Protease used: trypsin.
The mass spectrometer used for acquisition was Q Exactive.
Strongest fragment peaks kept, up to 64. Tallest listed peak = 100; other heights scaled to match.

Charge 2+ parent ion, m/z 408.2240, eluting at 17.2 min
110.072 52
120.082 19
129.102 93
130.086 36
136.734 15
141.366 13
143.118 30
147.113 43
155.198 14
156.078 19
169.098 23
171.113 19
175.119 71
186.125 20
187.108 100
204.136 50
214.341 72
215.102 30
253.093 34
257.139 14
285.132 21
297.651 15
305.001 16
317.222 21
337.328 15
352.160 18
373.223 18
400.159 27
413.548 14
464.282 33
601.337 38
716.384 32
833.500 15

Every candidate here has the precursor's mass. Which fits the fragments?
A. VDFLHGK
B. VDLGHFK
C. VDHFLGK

The answer is C.

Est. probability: 0.99
Fragment assignments: 110.072 imm H, 120.082 imm F, 129.102 y(1)-H2O, 130.086 y(1)-NH3, 143.118 int(LG-CO), 147.113 y(1), 171.113 int(LG), 186.125 y(2)-H2O, 187.108 a(2), 204.136 y(2), 215.102 b(2), 253.093 int(DH), 257.139 int(HF-CO), 285.132 int(HF), 297.651 b(5)-H2O++, 317.222 y(3), 352.160 b(3), 400.159 int(DHF), 464.282 y(4), 601.337 y(5), 716.384 y(6)